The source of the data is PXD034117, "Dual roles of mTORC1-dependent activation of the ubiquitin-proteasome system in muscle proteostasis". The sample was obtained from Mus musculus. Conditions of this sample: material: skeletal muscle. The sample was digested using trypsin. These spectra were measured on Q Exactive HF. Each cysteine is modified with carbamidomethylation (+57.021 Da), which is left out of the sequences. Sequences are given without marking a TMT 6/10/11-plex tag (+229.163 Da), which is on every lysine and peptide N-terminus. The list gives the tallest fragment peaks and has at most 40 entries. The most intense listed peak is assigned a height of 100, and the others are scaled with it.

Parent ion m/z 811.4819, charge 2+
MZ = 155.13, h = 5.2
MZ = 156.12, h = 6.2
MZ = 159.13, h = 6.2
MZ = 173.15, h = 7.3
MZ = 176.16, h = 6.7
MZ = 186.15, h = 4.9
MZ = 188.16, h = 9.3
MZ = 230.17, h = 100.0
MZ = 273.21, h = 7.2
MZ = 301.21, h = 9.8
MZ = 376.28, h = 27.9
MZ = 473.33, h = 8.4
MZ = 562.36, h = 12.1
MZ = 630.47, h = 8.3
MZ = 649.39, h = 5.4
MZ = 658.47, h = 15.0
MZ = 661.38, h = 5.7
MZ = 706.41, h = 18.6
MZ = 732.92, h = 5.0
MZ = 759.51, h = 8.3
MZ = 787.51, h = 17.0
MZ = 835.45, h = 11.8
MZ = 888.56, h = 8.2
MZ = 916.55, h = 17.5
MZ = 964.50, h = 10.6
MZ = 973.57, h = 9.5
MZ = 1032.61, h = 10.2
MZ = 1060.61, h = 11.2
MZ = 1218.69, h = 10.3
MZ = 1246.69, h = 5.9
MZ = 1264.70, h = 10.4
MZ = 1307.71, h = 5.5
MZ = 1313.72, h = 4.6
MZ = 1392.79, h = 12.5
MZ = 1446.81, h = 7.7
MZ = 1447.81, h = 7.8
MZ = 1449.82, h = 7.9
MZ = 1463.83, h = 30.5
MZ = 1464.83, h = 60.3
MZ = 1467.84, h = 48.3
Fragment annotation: 376.28 [y(1) +K] | 562.36 [y(2) +W] | 649.39 [y(3) +S] | 706.41 [y(4) +G] | 835.45 [y(5) +E] | 964.50 [y(6) +E] | 661.38 [y(7)(2+) +K] | 301.21 [b(1) +A] | 658.47 [b(2) +K] | 787.51 [b(3) +E] | 916.55 [b(4) +E] | 973.57 [b(5) +G] | 1060.61 [b(6) +S] | 1246.69 [b(7) +W] | 273.21 [a(1)] | 630.47 [a(2)] | 759.51 [a(3)] | 888.56 [a(4)] | 1032.61 [a(6)] | 1218.69 [a(7)] | 230.17 [tag ion]
Shortlist:
  AKEEGSWK (99%)
Molecular formula: C65[13C]12H123N14[15N]3O20; Monoisotopic mass: 1620.9444 Da; Mass error: +3.0 ppm; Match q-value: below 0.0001; Protein's organism: Mus musculus; Residues the ladder does not order: none